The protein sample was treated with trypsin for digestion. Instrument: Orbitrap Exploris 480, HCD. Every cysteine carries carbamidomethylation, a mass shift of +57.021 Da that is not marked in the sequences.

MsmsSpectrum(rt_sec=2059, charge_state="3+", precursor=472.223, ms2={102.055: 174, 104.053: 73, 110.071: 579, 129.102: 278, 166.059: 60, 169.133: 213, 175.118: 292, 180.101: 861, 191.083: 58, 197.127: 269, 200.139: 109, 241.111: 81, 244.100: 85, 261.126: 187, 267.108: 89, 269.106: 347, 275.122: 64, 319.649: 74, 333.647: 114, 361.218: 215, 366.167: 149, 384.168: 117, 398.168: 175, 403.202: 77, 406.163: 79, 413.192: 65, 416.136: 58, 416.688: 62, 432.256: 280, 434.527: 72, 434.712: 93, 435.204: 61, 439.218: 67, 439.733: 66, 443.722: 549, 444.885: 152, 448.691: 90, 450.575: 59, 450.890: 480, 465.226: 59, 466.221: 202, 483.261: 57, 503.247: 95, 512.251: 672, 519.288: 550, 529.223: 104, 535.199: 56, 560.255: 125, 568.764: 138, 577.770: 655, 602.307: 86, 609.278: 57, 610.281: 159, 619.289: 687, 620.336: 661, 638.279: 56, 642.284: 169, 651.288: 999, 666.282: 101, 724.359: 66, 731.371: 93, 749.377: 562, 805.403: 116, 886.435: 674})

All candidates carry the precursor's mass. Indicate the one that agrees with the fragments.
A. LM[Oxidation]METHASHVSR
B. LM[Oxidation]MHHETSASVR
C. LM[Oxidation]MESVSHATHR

Answer: B
The b and y ion matches total 6 for A, 17 for B and 5 for C.

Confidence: 99%
Fragment annotation: 102.055: imm(E), 104.053: imm(M), 110.071: imm(H), 175.118: y1, 197.127: b2-CH4SO, 241.111: internal MH-CO, 261.126: b2, 267.108: internal HE, 269.106: internal MH, 275.122: internal HH, 333.647: b5++, 361.218: y3, 398.168: b6++, 406.163: internal MHH, 432.256: y4, 434.527: y11+++, 434.712: y8-H2O++, 435.204: y8-NH3++, 443.722: y8++, 448.691: b7++, 450.890: precursor-CH4SO+++, 465.226: b4-CH4SO, 466.221: precursor-H2O+++, 503.247: y9-H2O++, 512.251: y9++, 519.288: y5, 529.223: b4, 568.764: y10-H2O++, 577.770: y10++, 619.289: y11-CH4SO++, 620.336: y6, 642.284: y11-H2O++, 651.288: y11++, 666.282: b5, 731.371: y7-H2O, 749.377: y7, 886.435: y8